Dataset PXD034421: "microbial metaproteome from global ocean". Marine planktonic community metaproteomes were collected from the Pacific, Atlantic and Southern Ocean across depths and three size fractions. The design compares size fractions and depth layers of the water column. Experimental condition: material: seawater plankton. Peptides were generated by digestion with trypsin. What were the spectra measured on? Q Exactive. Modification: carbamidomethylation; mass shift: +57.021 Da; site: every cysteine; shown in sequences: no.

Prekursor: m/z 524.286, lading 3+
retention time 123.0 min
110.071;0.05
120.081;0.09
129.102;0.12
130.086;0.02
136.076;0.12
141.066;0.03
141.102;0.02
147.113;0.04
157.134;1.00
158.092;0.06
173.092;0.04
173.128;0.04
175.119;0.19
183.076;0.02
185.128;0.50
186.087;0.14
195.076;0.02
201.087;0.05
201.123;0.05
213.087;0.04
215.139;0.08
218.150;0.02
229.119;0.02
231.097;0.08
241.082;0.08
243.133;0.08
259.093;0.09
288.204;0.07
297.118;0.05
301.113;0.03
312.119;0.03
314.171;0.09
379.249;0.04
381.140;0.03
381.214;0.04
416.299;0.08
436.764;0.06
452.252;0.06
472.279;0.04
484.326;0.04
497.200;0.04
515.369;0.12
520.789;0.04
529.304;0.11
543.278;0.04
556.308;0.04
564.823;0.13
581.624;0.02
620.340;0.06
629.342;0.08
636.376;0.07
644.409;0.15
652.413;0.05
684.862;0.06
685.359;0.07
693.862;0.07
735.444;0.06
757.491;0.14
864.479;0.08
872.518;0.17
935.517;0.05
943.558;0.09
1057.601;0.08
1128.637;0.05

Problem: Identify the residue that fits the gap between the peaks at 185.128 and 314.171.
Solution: Gap: 129.043 | Match: glutamate (E) | Residue mass: 129.043

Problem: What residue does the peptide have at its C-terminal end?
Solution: It is arginine (R).

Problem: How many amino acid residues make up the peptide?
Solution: The peptide is 14 residues long.

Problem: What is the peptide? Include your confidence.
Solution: ALEEANADLEVKIR
ID confidence: near certain, 99%
Also possible: none

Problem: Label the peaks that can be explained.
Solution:
ion	m/z
a2	157.134
y1-NH3	158.092
internal EA-CO	173.092
y1	175.119
internal EA-H2O	183.076
b2	185.128
internal AN	186.087
internal EA	201.087
internal DL-CO	201.123
internal LE-CO	215.139
internal DL	229.119
internal EE-CO	231.097
internal EE-H2O	241.082
internal LE	243.133
internal EE	259.093
y2	288.204
internal NAD	301.113
b3	314.171
y6++	379.249
y3	416.299
y7++	436.764
y8++	472.279
y4	515.369
y9-NH3++	520.789
y9++	529.304
y10-NH3++	556.308
y10++	564.823
y11-H2O++	620.340
y11++	629.342
y5	644.409
y12-H2O++	684.862
y12-H2O++ M+1	685.359
y12++	693.862
y6	757.491
y7	872.518
y8	943.558
y9	1057.601
y10	1128.637

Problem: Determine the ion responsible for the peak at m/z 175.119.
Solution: The ion at m/z 175.119 is y1, corresponding to the last residue (R), charge 1+.

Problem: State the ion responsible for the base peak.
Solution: At m/z 157.134: a2, corresponding to the first 2 residues (AL), charge 1+, minus CO.